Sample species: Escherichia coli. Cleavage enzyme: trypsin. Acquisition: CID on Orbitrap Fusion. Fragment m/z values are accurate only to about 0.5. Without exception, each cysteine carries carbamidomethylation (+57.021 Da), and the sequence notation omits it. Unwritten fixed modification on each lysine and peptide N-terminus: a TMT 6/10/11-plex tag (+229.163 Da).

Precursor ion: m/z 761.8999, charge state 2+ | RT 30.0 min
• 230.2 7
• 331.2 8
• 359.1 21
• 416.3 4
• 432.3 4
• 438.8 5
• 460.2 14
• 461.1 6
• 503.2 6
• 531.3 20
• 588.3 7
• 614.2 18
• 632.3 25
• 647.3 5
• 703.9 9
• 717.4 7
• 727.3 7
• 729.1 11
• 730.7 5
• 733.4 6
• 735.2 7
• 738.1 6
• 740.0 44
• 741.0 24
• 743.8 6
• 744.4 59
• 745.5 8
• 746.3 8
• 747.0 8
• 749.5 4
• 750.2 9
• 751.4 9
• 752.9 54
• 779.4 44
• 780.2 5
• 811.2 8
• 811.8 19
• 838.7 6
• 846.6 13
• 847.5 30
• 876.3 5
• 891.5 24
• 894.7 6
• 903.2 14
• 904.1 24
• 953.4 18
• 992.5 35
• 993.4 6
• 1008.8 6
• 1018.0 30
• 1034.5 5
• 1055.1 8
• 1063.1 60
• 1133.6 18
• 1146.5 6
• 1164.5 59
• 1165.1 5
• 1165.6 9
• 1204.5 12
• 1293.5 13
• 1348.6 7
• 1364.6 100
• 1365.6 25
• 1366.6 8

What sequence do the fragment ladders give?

The precursor at m/z 761.8999 with charge 2+ has a neutral mass of 1521.785 Da.

y ions read from the C-terminal end; the starting point is water plus a proton (19.018):
y? 647.3: +628.3 = an unresolved gap
y? 744.4: +97.1 = P
y? 891.5: +147.1 = F
y? 992.5: +101.0 = T
y? 1164.5: +172.0 = a gap, perhaps A + T, or D + G
Interval from the last y ion to the full peptide (MH+): 358.3 = E with the terminal +229.16

Beginning at a proton (1.007), read the b ions from the N-terminus:
b1 359.1: +358.1 = E with the terminal +229.16
b2 460.2: +101.1 = T
b3 531.3: +71.1 = A
b4 632.3: +101.0 = T
b5 779.4: +147.1 = F
b6 876.3: +96.9 = P
b8 1133.6: +257.3 = a gap, perhaps A + W, or C(+57.02) + P, or E + Q, or R + T
b9 1204.5: +70.9 = A
b11 1348.6: +144.1 = a gap, perhaps G + S
Step from the last b ion to MH+ less water: 156.2 = R

Combined: ETATFP<257.3>A<144.1>R. These steps give only the mass of each gap.

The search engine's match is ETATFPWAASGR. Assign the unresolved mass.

257.3 Da is WA, whose residues add up to 257.116.
144.1 Da is SG, whose residues add up to 144.053.
Whole peptide: calculated 1521.778 Da, measured 1521.785.

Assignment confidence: secure
Labelled peaks:
331.2: a1+
359.1: b1+
432.3: a2+
460.2: b2+
503.2: a3+
531.3: b3+
614.2: b4-H2O+
632.3: b4+
647.3: y6+
727.3: y7-NH3+
744.4: y7+
745.5: y7+ isotope
751.4: a5+
752.9: precursor-H2O++
779.4: b5+
780.2: b5+ isotope
876.3: b6+
891.5: y8+
992.5: y9+
993.4: y9+ isotope
1034.5: a7+
1133.6: b8+
1146.5: y11-H2O+
1164.5: y11+
1204.5: b9+
1348.6: b11+